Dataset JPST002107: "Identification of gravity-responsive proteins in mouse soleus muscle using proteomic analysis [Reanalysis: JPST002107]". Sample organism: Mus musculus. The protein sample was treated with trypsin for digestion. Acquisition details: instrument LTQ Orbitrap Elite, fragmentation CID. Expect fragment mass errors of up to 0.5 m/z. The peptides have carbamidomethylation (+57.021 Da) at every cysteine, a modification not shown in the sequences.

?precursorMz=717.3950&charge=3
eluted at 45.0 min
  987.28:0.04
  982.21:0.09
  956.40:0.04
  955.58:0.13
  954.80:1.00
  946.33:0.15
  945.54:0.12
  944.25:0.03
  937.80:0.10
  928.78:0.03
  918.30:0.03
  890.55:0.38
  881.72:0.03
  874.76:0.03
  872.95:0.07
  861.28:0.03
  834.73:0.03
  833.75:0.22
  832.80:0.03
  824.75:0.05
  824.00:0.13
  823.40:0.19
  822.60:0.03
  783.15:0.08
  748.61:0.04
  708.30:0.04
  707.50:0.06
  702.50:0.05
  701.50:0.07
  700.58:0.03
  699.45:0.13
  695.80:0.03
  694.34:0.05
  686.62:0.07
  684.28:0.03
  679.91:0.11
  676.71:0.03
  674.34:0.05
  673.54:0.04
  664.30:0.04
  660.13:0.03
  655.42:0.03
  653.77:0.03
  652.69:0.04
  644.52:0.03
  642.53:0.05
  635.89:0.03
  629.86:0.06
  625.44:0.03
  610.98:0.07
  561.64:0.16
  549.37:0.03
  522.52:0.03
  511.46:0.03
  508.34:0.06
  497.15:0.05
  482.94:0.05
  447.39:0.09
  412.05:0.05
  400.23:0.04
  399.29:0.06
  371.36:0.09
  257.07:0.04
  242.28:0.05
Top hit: no peptide assigned